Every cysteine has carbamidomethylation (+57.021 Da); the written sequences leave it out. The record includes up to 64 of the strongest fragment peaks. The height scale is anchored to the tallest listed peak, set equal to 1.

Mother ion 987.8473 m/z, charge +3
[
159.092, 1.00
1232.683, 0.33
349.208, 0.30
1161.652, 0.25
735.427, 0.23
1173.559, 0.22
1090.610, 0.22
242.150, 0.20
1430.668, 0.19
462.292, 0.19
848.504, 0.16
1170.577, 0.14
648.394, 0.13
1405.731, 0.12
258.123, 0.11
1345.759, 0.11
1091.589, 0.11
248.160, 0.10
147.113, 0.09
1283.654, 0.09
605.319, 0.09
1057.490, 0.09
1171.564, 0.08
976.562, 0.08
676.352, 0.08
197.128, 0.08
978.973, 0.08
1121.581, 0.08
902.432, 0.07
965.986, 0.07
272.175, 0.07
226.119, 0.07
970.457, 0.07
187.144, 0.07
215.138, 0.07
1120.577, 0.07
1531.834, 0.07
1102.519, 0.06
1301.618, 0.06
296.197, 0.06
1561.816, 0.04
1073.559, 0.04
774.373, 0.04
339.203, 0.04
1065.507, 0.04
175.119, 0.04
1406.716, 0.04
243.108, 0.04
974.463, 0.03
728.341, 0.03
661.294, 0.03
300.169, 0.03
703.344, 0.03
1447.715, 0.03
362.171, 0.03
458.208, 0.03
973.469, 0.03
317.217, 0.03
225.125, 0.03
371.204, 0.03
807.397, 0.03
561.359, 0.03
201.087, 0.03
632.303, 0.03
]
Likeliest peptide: LQFGGEAAQAEAWAWLAANQLSSVITTK
Chance of being right: 0.99
Modifications: none
Chemical formula: C134H205N35O41
Monoisotopic mass: 2960.5032 Da
Precursor error: +5.7 ppm
Cleavages seen: 22 of 27
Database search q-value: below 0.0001
Source protein: Nuclear pore complex protein Nup160 (NUP160, Q12769)
Protein's organism: Homo sapiens
Annotated peaks: 147.11: y1, 159.09: imm. W, 187.14: internal IT-CO, 197.13: internal IT-H2O, 201.09: internal EA, 215.14: internal IT, 225.13: b2-NH3, 242.15: b2, 243.11: internal NQ, 248.16: y2, 258.12: internal AW, 272.18: y5-H2O(2+), 300.17: internal WL, 349.21: y3, 371.20: b3-H2O, 462.29: y4, 561.36: y5, 632.30: b6, 648.39: y6, 703.34: b7, 735.43: y7, 774.37: b8, 848.50: y8, 902.43: b9, 973.47: b10, 976.56: y9, 1090.61: y10, 1102.52: b11, 1121.58: y21-NH3(2+), 1161.65: y11, 1173.56: b12, 1232.68: y12, 1345.76: y13, 1430.67: b14, 1531.83: y14

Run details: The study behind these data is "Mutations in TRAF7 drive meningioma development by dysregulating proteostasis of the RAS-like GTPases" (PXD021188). Organism of origin: Homo sapiens. The sample: material: primary meningeal cells; extract: tryptic digest, total proteome. enzyme=trypsin. Which instrument? Q Exactive HF.